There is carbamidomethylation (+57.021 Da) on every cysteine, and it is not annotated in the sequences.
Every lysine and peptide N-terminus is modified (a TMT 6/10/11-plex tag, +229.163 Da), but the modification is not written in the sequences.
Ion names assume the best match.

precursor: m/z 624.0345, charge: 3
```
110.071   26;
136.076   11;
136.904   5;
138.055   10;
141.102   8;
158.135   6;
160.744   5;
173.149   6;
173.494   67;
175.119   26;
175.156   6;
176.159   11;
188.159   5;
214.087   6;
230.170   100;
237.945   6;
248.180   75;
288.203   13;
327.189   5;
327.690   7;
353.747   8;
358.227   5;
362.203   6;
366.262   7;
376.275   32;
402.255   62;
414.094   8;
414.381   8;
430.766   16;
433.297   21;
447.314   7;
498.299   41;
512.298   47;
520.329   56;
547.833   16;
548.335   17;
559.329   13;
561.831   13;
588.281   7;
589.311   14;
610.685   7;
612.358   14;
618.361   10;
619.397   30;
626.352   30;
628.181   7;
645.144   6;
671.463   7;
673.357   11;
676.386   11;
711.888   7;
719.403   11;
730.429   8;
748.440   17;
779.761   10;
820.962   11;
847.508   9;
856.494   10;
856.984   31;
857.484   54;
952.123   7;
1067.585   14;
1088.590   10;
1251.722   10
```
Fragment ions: {"Y immonium": 136.076, "tag ion": 230.170, "y1": 376.275, "b3^2": 402.255, "b4^2": 430.766, "y2": 433.297, "b5^2": 512.298, "y3": 520.329, "b6^2": 561.831, "p-NH3^3": 618.361, "y4": 619.397, "b7^2": 626.352, "b9^2": 719.403, "y5-H2O": 730.429, "y5": 748.440, "y6": 847.508, "y8": 1067.585}
Putative peptide: TKDGYVEVSGK
Match confidence: confident, 99%
Could also be: none
PTMs: only the fixed ones
Molecular formula: C75[13C]12H143N16[15N]3O25
Share of listed intensity explained: 42%
Bond coverage: 8 of 10
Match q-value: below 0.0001
Order not shown by the fragments: T1-D3

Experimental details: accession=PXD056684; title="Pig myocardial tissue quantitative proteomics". Source species: Sus scrofa domesticus. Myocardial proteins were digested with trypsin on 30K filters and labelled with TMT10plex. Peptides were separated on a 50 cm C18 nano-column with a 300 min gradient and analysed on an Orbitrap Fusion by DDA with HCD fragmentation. Conditions of this sample: strain: Large White; material: myocardial tissue. Digestion enzyme: trypsin. The instrument was Orbitrap Fusion, and the fragmentation method was HCD.